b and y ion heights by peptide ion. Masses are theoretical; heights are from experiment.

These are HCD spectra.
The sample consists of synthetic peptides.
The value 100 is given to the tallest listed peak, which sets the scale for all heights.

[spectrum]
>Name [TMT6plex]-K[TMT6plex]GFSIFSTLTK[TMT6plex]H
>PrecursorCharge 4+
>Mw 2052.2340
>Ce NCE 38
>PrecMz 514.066
m/z | Height (%) | Annotation
156.077 | 100 | y1
257.171 | 10 | y2^2
294.218 | 5 | b1^2
307.695 | 13 | y3^2
322.728 | 2 | b2^2
364.237 | 7 | y4^2
396.263 | 9 | b3^2
414.761 | 2 | y5^2
439.779 | 47 | b4^2
458.277 | 4 | y6^2
496.321 | 76 | b5^2
513.335 | 33 | y2
531.811 | 2 | y7^2
569.855 | 46 | b6^2
587.428 | 1 | b1
613.371 | 44 | b7^2
614.382 | 40 | y3
633.395 | 20 | b11^3
663.895 | 23 | b8^2
720.437 | 5 | b9^2
727.466 | 8 | y4
770.961 | 5 | b10^2
791.518 | 2 | b3
828.514 | 4 | y5
878.550 | 2 | b4
915.546 | 3 | y6
991.634 | 2 | b5
1138.703 | 1 | b6

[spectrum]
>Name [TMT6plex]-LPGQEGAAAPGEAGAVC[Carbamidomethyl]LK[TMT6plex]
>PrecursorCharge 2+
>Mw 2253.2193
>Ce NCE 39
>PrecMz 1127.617
m/z | Height (%) | Annotation
343.254 | 100 | b1
376.276 | 44 | y1
440.307 | 4 | b2
489.360 | 22 | y2
497.328 | 9 | b3
615.839 | 3 | y10^2
625.387 | 13 | b4
649.390 | 54 | y3
748.459 | 25 | y4
754.430 | 12 | b5
811.451 | 10 | b6
819.496 | 7 | y5
876.517 | 23 | y6
882.488 | 19 | b7
947.555 | 24 | y7
953.525 | 35 | b8
956.493 | 4 | y18^2
1024.562 | 38 | b9
1076.597 | 6 | y8
1133.619 | 9 | y9
1230.671 | 93 | y10
1301.708 | 20 | y11
1307.679 | 4 | b12
1372.746 | 9 | y12
1443.783 | 4 | y13
1500.804 | 8 | y14
1506.775 | 3 | b15

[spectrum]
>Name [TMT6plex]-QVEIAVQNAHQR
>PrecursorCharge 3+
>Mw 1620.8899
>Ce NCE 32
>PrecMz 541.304
m/z | Height (%) | Annotation
175.119 | 8 | y1
220.622 | 7 | y3^2
256.140 | 4 | y4^2
303.178 | 14 | y2
313.162 | 6 | y5^2
358.229 | 9 | b1
377.191 | 8 | y6^2
426.725 | 13 | y7^2
440.236 | 22 | y3
457.297 | 16 | b2
462.244 | 6 | y8^2
511.274 | 23 | y4
518.786 | 2 | y9^2
586.340 | 81 | b3
625.316 | 59 | y5
660.367 | 3 | b10^2
699.424 | 64 | b4
724.396 | 2 | b11^2
753.375 | 71 | y6
770.461 | 100 | b5
852.443 | 27 | y7
869.529 | 27 | b6
923.481 | 15 | y8
997.588 | 4 | b7
1036.565 | 2 | y9
1111.631 | 1 | b8
1182.668 | 3 | b9

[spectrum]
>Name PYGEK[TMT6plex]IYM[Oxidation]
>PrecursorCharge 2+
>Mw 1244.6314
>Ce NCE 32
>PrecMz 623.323
m/z | Height (%) | Annotation
166.053 | 63 | y1
261.123 | 47 | b2
318.145 | 19 | b3
329.117 | 63 | y2
402.726 | 79 | b5^2
442.201 | 7 | y3
447.187 | 16 | b4
459.268 | 63 | b6^2
493.265 | 8 | y6^2
540.800 | 30 | b7^2
574.797 | 16 | y7^2
799.459 | 22 | y4
804.445 | 63 | b5
917.529 | 44 | b6
928.501 | 7 | y5
985.523 | 100 | y6
1080.593 | 14 | b7
1148.586 | 38 | y7

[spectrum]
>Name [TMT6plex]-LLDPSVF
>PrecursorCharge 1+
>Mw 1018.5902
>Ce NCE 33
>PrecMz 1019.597
m/z | Height (%) | Annotation
343.254 | 21 | b1
449.239 | 3 | y4
456.338 | 15 | b2
571.365 | 100 | b3
668.418 | 1 | b4
755.450 | 8 | b5
854.518 | 7 | b6

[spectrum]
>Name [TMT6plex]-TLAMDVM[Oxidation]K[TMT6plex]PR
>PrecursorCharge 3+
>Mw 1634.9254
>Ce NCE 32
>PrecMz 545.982
m/z | Height (%) | Annotation
175.119 | 5 | y1
272.172 | 14 | y2
315.218 | 3 | y3^2
331.218 | 8 | b1
438.270 | 93 | y5^2
444.302 | 7 | b2
515.339 | 15 | b3
561.304 | 2 | y7^2
596.823 | 3 | y8^2
629.430 | 1 | y3
646.380 | 7 | b4
653.365 | 7 | y9^2
682.888 | 17 | b8^2
731.414 | 5 | b9^2
761.406 | 100 | b5
860.475 | 5 | b6